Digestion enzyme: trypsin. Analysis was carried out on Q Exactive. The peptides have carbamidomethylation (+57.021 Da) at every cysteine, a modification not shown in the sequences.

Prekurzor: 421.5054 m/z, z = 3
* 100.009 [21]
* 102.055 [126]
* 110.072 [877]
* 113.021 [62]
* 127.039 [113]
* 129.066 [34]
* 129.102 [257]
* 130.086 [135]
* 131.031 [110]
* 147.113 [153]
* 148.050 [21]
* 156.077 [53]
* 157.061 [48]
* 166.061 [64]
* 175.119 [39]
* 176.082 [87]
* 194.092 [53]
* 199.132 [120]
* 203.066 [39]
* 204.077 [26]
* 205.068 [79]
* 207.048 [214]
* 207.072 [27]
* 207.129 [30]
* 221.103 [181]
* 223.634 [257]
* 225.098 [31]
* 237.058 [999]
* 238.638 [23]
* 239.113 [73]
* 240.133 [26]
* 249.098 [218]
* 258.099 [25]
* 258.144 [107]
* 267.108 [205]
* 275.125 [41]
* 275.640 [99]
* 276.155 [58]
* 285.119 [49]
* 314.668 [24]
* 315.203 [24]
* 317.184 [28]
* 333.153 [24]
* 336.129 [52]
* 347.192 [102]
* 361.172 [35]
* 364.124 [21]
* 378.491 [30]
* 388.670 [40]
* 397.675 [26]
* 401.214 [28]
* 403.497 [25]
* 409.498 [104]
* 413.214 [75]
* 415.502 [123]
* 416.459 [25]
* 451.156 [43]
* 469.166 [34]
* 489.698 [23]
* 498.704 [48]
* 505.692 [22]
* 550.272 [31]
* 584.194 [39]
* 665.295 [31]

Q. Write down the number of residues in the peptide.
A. Residues: 10.

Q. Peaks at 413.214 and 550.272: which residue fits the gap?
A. The residue mass of histidine (H) is 137.059, which matches the gap of 137.058.

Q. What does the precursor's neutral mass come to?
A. The neutral mass is 1261.494 Da, from (m/z − 1.00728) × 3.

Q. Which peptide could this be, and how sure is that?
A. EHSDEDHHEK
Confidence: almost certain

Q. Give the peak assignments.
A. immonium H = 110.072, y1-H2O = 129.102, b2-H2O = 249.098, b2 = 267.108, y1 = 147.113, y1-NH3 = 130.086, a1 = 102.055, p-H2O+++ = 415.502, y2-H2O = 258.144, y4++ = 275.640, y3 = 413.214, a2 = 239.113, y2 = 276.155, b3-H2O = 336.129, y8++ = 498.704, b4-H2O = 451.156, internal-HH = 275.125, y6-H2O++ = 388.670, internal-SD = 203.066, b4 = 469.166, y4 = 550.272, y5 = 665.295, internal-HS = 225.098, y9+++ = 378.491, y6++ = 397.675, y5++ = 333.153, y8-H2O++ = 489.698